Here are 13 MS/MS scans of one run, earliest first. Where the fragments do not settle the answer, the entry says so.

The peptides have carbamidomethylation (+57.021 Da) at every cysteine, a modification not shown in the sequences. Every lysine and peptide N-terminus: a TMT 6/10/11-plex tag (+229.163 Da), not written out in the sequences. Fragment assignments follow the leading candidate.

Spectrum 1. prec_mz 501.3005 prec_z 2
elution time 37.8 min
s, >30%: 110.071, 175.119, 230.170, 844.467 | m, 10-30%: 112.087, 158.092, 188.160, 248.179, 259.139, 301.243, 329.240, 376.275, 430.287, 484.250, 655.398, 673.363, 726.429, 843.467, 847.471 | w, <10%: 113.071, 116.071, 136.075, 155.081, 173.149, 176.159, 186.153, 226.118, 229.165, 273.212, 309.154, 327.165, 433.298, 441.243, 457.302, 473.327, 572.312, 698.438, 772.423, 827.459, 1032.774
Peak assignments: 112.09: immonium R-NH3 | 158.09: y1-NH3 | 175.12: y1 | 226.12: int. APG | 230.17: whole tag | 259.14: y2-NH3 | 301.24: a1 | 327.17: int. TAPG | 329.24: b1 | 430.29: b2 | 473.33: a3 | 484.25: y5-NH3 | 572.31: y6 | 655.40: b5 | 673.36: y7 | 698.44: a6 | 726.43: b6
Matches:
  VTAPGATR: 0.75

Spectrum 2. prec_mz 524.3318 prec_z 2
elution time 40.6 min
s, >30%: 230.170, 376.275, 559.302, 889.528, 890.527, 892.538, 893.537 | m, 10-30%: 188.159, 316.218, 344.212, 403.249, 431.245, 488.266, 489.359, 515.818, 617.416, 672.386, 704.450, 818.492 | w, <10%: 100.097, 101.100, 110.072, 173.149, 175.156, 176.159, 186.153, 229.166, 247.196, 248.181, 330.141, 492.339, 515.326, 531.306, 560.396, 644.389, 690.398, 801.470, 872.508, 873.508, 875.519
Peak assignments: -
Matches: unassigned

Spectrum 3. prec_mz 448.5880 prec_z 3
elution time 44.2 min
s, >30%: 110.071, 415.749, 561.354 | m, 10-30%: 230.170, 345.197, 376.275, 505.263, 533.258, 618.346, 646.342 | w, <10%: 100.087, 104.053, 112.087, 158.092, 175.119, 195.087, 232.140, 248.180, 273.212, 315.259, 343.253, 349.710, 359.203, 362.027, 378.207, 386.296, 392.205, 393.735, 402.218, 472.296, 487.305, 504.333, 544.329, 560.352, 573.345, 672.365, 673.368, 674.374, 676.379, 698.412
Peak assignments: -
Matches: none found

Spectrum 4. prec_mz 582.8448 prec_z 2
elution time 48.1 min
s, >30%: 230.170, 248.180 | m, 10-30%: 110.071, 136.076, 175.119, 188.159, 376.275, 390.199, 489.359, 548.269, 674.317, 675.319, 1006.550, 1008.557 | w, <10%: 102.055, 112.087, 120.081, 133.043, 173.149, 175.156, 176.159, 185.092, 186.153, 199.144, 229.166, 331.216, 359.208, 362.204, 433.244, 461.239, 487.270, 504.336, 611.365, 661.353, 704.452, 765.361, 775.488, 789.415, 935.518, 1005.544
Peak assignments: 133.04: immonium C(cam) | 230.17: whole tag | 331.22: b1 | 376.28: y1 | 504.34: y3 | 548.27: b3 | 661.35: b4 | 789.42: b6
Matches:
  TGCIGAK: 0.35

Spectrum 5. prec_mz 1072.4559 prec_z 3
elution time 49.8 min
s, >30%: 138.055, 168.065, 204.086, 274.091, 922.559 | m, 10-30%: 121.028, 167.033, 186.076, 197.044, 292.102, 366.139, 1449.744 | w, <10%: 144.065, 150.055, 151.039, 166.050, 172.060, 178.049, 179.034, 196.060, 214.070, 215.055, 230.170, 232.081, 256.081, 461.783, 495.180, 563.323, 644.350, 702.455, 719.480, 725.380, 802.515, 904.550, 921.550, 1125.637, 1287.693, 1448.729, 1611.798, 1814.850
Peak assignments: -
Matches: not identified

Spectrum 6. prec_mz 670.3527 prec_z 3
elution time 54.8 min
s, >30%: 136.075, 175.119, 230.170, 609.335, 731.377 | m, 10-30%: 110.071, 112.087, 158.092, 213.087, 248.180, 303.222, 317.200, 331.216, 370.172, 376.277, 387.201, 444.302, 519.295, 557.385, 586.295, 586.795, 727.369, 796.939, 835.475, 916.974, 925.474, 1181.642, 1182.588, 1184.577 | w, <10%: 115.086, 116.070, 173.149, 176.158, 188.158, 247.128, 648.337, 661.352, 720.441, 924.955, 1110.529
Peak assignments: -
Matches: not identified

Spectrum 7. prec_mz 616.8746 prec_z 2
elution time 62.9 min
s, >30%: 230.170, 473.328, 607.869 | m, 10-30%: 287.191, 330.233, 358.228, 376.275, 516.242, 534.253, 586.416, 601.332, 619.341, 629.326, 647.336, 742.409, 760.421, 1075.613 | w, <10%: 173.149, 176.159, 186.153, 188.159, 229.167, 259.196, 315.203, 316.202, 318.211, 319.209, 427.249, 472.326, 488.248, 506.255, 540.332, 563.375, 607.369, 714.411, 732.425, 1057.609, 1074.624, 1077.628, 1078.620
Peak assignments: 230.17: whole tag | 259.20: a1 | 287.19: b1 | 376.28: y1 | 473.33: y2 | 586.42: y3 | 607.87: p-H2O++ | 619.34: a4 | 629.33: b4-H2O | 647.34: b4 | 732.43: a5 | 742.41: b5-H2O | 760.42: b5
Matches:
  GCLSLPK: 0.60

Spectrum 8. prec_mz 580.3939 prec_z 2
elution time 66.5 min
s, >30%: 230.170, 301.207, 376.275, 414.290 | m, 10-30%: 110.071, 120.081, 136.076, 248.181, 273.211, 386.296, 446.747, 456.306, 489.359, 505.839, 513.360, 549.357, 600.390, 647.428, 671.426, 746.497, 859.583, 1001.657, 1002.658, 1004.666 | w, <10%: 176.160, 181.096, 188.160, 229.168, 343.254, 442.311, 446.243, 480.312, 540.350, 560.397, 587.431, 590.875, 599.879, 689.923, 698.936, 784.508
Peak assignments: 230.17: whole tag | 273.21: a1 | 301.21: b1 | 376.28: y1 | 386.30: a2 | 414.29: b2 | 489.36: y2 | 513.36: b3 | 560.40: y3 | 600.39: b4 | 647.43: y4 | 671.43: b5 | 746.50: y5 | 784.51: b6 | 859.58: y6
Matches:
  AIVSALK: 0.90
Modifications: only the fixed ones | Calculated mass: 1158.7742 Da | Residues whose order the peaks leave open: none

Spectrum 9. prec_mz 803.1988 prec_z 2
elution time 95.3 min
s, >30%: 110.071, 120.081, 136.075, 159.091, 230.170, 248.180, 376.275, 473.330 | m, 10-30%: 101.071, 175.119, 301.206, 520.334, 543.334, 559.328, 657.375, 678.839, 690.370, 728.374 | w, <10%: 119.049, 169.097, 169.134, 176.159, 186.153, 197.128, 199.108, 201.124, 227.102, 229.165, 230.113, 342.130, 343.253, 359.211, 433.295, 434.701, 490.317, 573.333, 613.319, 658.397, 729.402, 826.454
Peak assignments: -
Matches: unknown

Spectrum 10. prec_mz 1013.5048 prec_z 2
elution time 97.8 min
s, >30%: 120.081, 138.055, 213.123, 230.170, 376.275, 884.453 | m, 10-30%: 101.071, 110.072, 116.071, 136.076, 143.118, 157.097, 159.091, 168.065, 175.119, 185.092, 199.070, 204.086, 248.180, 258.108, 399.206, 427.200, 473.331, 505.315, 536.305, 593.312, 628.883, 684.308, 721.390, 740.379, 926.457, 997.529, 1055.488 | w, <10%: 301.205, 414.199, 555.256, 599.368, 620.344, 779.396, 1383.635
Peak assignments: -
Matches: not identified

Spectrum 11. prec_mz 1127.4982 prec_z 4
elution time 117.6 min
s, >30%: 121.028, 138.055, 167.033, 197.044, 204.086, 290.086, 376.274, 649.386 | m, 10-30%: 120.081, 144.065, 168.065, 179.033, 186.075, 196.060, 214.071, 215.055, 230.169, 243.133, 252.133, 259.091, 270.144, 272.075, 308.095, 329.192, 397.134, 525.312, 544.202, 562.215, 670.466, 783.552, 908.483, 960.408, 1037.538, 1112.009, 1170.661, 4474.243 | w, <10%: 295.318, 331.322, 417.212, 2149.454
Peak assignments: -
Matches: unidentified

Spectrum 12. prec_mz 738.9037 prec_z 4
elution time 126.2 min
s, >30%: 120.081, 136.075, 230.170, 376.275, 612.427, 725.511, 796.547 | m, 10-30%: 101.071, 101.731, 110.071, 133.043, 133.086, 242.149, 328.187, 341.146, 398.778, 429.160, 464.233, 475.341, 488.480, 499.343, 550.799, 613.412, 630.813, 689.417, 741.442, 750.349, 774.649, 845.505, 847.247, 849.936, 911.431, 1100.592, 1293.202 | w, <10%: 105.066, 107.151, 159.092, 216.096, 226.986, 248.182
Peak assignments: -
Matches: no reliable match

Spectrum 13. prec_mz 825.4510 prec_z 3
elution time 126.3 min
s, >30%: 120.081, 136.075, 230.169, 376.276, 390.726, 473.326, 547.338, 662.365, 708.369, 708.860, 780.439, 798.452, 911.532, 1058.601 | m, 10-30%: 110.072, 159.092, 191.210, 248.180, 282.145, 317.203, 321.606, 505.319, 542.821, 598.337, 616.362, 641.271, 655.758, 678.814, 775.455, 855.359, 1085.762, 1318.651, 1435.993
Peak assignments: -
Matches: no reliable match

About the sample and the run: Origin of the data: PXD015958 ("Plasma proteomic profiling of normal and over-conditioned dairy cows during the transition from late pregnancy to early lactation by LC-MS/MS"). Source organism: Bos taurus. Sample details: strain: Holstein; material: blood plasma. Protein cleavage by trypsin. The data come from Q Exactive Plus.